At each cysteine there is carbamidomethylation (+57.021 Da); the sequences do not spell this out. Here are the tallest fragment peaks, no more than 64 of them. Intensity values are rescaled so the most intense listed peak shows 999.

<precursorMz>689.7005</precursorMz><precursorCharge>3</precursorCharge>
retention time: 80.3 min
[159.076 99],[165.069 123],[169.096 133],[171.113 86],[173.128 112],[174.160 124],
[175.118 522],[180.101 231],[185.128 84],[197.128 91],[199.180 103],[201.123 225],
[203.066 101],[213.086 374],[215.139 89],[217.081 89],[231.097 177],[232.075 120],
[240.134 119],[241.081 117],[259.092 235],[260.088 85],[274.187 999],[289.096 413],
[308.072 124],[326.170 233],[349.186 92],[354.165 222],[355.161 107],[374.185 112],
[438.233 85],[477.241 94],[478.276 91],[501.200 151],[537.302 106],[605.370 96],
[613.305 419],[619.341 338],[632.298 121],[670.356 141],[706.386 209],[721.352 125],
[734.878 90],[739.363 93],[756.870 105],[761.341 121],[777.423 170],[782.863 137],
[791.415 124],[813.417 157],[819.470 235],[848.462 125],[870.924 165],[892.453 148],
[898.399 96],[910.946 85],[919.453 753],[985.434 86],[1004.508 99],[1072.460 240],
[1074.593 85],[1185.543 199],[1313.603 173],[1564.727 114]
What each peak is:
- y1, 175.118
- b3, 260.088
- b4-18, 355.161
- y10^2, 670.356
- y11^2, 734.878
- y12^2, 791.415
- y8, 1074.593
Call: GDSLIIEHQWELEKLTR
ID confidence: 0.90
Modified residues: none
Chemical formula: C92H147N25O29
Precursor error: +0.0 ppm
Explained intensity: 10%
Backbone bonds with an ion: 6 of 16
Source protein: Kinesin-like protein unc-104 (B6RJZ4)

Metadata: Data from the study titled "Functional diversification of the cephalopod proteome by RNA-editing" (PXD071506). The study's record names Homo sapiens and Doryteuthis pealeii. Digestion was done with trypsin. The instrument in this experiment was Orbitrap Exploris 480; ions were fragmented by HCD.